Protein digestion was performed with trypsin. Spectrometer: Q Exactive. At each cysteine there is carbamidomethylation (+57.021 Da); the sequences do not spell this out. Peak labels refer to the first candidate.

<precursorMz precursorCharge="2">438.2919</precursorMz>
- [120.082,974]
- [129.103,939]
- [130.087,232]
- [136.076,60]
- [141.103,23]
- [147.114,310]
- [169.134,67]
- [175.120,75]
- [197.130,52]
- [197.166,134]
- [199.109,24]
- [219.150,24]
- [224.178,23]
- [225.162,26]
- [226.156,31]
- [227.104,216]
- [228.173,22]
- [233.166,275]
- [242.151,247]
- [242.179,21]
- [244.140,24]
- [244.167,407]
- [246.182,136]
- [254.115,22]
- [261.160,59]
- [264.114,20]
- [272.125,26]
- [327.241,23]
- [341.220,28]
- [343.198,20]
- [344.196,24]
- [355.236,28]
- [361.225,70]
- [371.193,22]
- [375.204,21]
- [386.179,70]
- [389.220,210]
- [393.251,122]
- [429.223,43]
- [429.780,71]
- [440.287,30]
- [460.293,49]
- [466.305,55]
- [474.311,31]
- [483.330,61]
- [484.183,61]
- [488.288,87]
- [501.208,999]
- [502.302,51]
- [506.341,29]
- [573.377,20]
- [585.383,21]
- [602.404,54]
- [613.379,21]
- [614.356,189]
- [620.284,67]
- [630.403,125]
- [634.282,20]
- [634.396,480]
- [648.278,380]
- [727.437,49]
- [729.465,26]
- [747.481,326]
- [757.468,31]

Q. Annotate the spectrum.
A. 120.082: imm F, 129.103: y(1)-H2O, 130.087: y(1)-NH3, 147.114: y(1), 224.178: b(2)-H2O, 225.162: b(2)-NH3, 228.173: y(2)-H2O, 233.166: b(5)-H2O²⁺, 242.151: int(LGA), 246.182: y(2), 355.236: int(LGAL), 389.220: int(GALF), 393.251: y(3), 429.780: p-NH3²⁺, 466.305: b(5)-NH3, 483.330: b(5), 506.341: y(4), 602.404: a(6), 613.379: b(6)-NH3, 630.403: b(6), 634.396: y(6), 729.465: b(7), 747.481: y(7)

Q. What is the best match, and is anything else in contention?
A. KLGALFVK (almost certain, 99%)

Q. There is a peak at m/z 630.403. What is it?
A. m/z 630.403 is labelled b(6), which refers to the first 6 residues (KLGALF), charge 1+.

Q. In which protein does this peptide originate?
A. Protein transport protein SEC31 homolog B (SEC31B, Q8L611), residues 1034 to 1041 (not unique: other genes encoding it, 4).